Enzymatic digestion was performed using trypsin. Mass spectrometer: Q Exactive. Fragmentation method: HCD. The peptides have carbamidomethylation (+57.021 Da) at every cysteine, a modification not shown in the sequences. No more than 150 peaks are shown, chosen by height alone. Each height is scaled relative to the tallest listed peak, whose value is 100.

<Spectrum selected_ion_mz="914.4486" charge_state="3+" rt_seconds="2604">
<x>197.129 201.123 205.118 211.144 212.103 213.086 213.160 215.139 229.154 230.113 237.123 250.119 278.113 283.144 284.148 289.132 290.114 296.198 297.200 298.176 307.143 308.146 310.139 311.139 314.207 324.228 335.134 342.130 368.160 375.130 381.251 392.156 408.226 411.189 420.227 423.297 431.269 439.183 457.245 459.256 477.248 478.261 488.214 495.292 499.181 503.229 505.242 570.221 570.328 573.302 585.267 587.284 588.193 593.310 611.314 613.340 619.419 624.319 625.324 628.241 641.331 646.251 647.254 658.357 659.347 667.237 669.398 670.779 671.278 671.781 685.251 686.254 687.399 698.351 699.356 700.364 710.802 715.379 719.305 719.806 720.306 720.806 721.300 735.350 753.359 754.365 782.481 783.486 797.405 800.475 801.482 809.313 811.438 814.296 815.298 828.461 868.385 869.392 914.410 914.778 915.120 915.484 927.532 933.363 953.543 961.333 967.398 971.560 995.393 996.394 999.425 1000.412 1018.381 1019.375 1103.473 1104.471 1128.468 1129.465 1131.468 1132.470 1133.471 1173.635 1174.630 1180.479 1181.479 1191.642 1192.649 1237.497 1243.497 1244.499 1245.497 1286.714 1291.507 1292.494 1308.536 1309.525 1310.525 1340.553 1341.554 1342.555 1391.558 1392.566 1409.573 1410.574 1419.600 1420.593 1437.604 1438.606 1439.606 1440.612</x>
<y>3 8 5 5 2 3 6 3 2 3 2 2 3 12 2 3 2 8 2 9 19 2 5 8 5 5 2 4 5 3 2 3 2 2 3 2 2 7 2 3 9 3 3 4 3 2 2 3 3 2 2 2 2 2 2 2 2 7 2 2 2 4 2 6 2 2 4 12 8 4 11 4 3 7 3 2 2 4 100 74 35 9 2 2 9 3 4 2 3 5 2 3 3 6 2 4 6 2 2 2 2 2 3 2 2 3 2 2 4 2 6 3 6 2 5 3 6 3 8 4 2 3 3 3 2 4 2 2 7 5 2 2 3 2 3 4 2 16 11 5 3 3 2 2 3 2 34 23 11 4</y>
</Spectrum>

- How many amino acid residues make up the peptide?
  Its length is 24 residues.

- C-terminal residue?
  Residue: lysine (K).

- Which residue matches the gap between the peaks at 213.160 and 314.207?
  The two peaks differ by 101.047; this matches threonine (T), residue mass 101.048.

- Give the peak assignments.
  307.143 = y2 +CK, 420.227 = y3 +L, 477.248 = y4 +G, 624.319 = y5 +F, 753.359 = y6 +E, 868.385 = y7 +D, 999.425 = y8 +M, 1128.468 = y9 +E, 1243.497 = y10 +D, 1340.553 = y11 +P, 670.779 = y11^2+, 1437.604 = y12 +P, 719.305 = y12^2+, 213.160 = b2 +VL, 314.207 = b3 +T, 971.560 = b9, 1191.642 = b11 +YG, 289.132 = y2-H2O, 290.114 = y2-NH3, 735.350 = y6-H2O, 1419.600 = y12-H2O, 296.198 = b3-H2O, 459.256 = b4-H2O, 669.398 = b6-H2O, 782.481 = b7-H2O, 953.543 = b9-H2O, 1173.635 = b11-H2O, 1286.714 = b12-H2O, 197.129 = int(LT-H2O), 211.144 = int(PL), 213.086 = int(PD), 215.139 = int(LT), 250.119 = int(NY-CO), 278.113 = int(NY), 310.139 = int(PPD), 324.228 = int(PLI), 335.134 = int(GNY), 342.130 = int(PDE), 381.251 = int(PLIG), 392.156 = int(GNYG), 439.183 = int(PPDE), 495.292 = int(PLIGN), 570.221 = int(PPDEM), 588.193 = int(PDEMD), 658.357 = int(PLIGNY), 685.251 = int(PPDEMD), 297.200 = b3-H2O iso1, 308.146 = y2 iso1, 625.324 = y5 iso1, 671.278 = y11^2+ iso1, 671.781 = y11^2+ iso2, 686.254 = int(PPDEMD) iso1, 719.806 = y12^2+ iso1, 720.306 = y12^2+ iso2, 720.806 = y12^2+ iso3, 754.365 = y6 iso1, 783.486 = b7-H2O iso1, 869.392 = y7 iso1, 1129.465 = y9 iso1, 1174.630 = b11-H2O iso1, 1192.649 = b11 iso1, 1244.499 = y10 iso1, 1245.497 = y10 iso2, 1341.554 = y11 iso1, 1342.555 = y11 iso2, 1420.593 = y12-H2O iso1, 1438.606 = y12 iso1, 1439.606 = y12 iso2, 1440.612 = y12 iso3

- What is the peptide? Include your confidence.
  VLTYPLIGNYGIPPDEMDEFGLCK, probability 99%

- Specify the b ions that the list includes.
  b2, b3, b9 and b11.

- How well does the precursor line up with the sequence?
  m/z calculated: 914.4449. Resulting error: +4.1 ppm.